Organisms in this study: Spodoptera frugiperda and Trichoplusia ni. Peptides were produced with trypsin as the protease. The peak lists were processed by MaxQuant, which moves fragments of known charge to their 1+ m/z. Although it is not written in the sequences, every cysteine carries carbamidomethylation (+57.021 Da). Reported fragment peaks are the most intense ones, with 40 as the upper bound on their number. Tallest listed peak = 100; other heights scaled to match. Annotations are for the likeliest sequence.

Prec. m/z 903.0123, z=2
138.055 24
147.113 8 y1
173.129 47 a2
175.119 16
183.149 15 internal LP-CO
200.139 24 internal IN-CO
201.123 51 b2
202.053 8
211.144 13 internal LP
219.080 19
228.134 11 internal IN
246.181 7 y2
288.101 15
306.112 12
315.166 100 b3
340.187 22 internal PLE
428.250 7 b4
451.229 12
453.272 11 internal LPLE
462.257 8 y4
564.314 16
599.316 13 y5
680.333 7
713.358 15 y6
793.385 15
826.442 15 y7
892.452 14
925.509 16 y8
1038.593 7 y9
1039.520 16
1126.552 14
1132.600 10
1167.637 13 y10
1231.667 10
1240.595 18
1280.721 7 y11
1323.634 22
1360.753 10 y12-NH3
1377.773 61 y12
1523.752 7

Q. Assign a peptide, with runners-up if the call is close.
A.
1) SINLPLEIVLNHSEVK (prob. 99%)

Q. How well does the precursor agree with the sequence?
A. m/z calculated: 903.0120. Resulting error: +0.3 ppm.